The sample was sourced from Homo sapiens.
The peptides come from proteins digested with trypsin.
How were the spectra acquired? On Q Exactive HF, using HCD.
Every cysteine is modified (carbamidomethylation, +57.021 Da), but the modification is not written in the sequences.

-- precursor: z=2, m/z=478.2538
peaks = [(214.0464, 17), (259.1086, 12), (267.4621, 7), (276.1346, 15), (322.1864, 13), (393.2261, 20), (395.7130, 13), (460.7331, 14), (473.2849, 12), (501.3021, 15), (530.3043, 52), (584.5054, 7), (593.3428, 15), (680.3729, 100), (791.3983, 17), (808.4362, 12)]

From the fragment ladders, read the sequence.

Precursor m/z 478.2538, charge 2+, neutral mass 954.493 Da.

y series, read from the C-terminus, starting from water plus a proton (19.018):
y2 322.1864: +303.1686 = possibly F + R
y3 393.2261: +71.0397 = A
y(n) 593.3428: +200.1167 = possibly L/I + S, or T + V
y(n) 680.3729: +87.0301 = S
y(n) 808.4362: +128.0633 = Q
Gap between the last y ion and the whole peptide (MH+): 147.06 = F

That gives FQS[200.1167]A[303.1686]; these steps do not settle the rest.

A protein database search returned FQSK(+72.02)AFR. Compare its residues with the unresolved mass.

200.1167 Da is K(+72.02), whose residues add up to 200.116.
303.1686 Da is FR, whose residues add up to 303.170.
Its calculated mass is 954.492 Da, and the precursor gives 954.493.

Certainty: fairly confident
Interpreted peaks: {"b2-17": 259.1086, "b2": 276.1346, "y2": 322.1864, "y3": 393.2261, "y6-18(2+)": 395.7130, "y4": 593.3428, "y5": 680.3729, "y6-17": 791.3983, "y6": 808.4362}